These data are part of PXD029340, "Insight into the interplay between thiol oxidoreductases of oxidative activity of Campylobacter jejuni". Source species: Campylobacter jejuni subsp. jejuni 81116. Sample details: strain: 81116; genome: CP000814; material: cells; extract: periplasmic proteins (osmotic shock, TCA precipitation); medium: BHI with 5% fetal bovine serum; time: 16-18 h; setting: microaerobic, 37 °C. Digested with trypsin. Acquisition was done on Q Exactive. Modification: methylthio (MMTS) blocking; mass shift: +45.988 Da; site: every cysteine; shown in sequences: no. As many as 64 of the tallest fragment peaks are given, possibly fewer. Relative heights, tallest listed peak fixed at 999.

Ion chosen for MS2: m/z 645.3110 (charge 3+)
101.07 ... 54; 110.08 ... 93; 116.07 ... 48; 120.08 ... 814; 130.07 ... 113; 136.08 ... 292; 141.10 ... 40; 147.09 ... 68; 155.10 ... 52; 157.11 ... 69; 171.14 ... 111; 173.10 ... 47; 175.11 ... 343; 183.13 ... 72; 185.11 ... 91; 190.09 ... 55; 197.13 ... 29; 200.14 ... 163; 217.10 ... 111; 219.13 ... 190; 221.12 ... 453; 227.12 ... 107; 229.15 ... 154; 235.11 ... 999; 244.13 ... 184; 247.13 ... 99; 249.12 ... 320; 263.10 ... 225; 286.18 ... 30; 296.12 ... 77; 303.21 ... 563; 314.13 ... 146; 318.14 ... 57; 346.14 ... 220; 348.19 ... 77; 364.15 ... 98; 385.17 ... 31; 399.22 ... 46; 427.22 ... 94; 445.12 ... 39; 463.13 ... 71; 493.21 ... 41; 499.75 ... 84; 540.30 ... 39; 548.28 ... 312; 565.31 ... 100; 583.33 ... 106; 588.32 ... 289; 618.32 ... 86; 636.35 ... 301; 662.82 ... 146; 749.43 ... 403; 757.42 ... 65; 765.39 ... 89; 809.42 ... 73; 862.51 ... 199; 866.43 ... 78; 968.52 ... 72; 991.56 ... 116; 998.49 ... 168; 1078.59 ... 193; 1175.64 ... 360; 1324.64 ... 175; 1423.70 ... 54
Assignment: DFTFVCPSEIIAFDKR
Confidence: 0.99
Mods: only the fixed ones
Monoisotopic mass: 1932.9114 Da
Precursor error: -0.1 ppm
Explained intensity: 58%
Order taken from the database: D1-F2, F13-D14, K15-R16
Labelled peaks:
101.07 ... 54 ?; 110.08 ... 93 ?; 116.07 ... 48 ?; 120.08 ... 814 imm. F; 130.07 ... 113 ?; 136.08 ... 292 ?; 141.10 ... 40 ?; 147.09 ... 68 ?; 155.10 ... 52 ?; 157.11 ... 69 ?; 171.14 ... 111 ?; 173.10 ... 47 ?; 175.11 ... 343 ?; 183.13 ... 72 ?; 185.11 ... 91 ?; 190.09 ... 55 ?; 197.13 ... 29 ?; 200.14 ... 163 ?; 217.10 ... 111 ?; 219.13 ... 190 ?; 221.12 ... 453 ?; 227.12 ... 107 ?; 229.15 ... 154 ?; 235.11 ... 999 a(2)+; 244.13 ... 184 ?; 247.13 ... 99 ?; 249.12 ... 320 ?; 263.10 ... 225 b(2)+; 286.18 ... 30 y(2)-NH3+; 296.12 ... 77 internal PSE-H2O; 303.21 ... 563 y(2)+; 314.13 ... 146 internal PSE; 318.14 ... 57 ?; 346.14 ... 220 b(3)-H2O+; 348.19 ... 77 internal TFV; 364.15 ... 98 b(3)+; 385.17 ... 31 ?; 399.22 ... 46 ?; 427.22 ... 94 ?; 445.12 ... 39 ?; 463.13 ... 71 internal CPSE; 493.21 ... 41 b(4)-H2O+; 499.75 ... 84 ?; 540.30 ... 39 internal PSEII; 548.28 ... 312 y(4)-NH3+; 565.31 ... 100 y(4)+; 583.33 ... 106 ?; 588.32 ... 289 y(10)++; 618.32 ... 86 ?; 636.35 ... 301 y(5)+; 662.82 ... 146 y(11)++; 749.43 ... 403 y(6)+; 757.42 ... 65 ?; 765.39 ... 89 ?; 809.42 ... 73 ?; 862.51 ... 199 y(7)+; 866.43 ... 78 ?; 968.52 ... 72 ?; 991.56 ... 116 y(8)+; 998.49 ... 168 ?; 1078.59 ... 193 y(9)+; 1175.64 ... 360 y(10)+; 1324.64 ... 175 y(11)+; 1423.70 ... 54 y(12)+